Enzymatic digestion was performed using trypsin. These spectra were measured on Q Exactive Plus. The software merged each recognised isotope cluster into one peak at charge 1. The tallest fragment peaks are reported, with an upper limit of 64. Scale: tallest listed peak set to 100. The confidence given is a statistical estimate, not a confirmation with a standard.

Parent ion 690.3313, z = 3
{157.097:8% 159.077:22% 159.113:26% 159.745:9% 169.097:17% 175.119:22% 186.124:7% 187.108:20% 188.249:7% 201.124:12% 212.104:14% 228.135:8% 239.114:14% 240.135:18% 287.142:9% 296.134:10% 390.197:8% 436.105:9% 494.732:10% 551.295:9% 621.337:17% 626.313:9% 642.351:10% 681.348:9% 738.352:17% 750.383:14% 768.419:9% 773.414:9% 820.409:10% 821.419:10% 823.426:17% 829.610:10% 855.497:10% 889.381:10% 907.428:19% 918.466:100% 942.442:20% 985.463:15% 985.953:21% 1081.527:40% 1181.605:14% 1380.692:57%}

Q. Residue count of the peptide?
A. Length: 18 residues.

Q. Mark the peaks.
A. 175.119 = y1 +R | 621.337 = y5 | 750.383 = y6 +E | 821.419 = y7 +A | 918.466 = y8 +P | 1081.527 = y9 +Y | 985.463 = y17(2+) | 187.108 = b2 +VS | 889.381 = b8 | 494.732 = b9(2+) +V | 169.097 = b2-H2O | 240.135 = b3-H2O | 159.113 = a2 | 159.077 = int SA

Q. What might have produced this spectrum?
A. VSAFM(+15.99)EAHVYPAEAVFER [0.98]

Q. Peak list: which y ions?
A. y1, y5, y6, y7, y8, y9 and y17.

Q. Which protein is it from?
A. (R)-benzylsuccinyl-CoA dehydrogenase (bbsG, A0A072ZNS6), residues 16 to 33; the same sequence is also encoded elsewhere (other genes: 2).

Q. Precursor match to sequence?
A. Calculated m/z: 690.3314; error: -0.2 ppm.